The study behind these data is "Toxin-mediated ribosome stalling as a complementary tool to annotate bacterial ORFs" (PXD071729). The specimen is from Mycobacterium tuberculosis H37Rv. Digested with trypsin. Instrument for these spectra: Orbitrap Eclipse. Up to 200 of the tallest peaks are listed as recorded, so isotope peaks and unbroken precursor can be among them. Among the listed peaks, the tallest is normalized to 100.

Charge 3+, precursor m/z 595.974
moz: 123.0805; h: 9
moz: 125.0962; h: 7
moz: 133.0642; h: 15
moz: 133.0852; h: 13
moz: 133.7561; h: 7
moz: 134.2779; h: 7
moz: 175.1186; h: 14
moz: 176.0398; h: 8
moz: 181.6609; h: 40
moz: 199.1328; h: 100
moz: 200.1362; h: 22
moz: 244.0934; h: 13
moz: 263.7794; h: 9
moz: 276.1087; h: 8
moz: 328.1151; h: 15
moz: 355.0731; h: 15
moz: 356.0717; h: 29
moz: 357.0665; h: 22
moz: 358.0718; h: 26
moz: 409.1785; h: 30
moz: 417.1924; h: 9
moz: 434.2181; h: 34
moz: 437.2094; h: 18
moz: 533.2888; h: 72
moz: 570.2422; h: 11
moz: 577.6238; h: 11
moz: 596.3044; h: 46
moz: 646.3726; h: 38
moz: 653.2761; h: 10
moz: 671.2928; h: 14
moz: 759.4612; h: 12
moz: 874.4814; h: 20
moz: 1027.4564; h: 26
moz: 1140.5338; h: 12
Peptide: PDDIETLQDLIVGAMR
Conf.: confident
Elemental formula: C76H128N20O27S
Backbone bonds with an ion: 9 of 15
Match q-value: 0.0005
From protein: Nucleoid-associated protein Rv3716c (Rv3716c, P9WNR9)
Protein positions: 64-79
Organism: Mycobacterium tuberculosis
Precursor neutral mass: 1784.900 Da
Termini: one end was not made by the enzyme
Peak identities:
y1	175.1186
y4	434.2181
y5	533.2888
y6	646.3726
y7	759.4612
y8	874.4814
b3	328.1151
b5	570.2422
b6	671.2928
b9	1027.4564
b10	1140.5338
y4-NH3	417.1924
b6-H2O	653.2761
internal QD	244.0934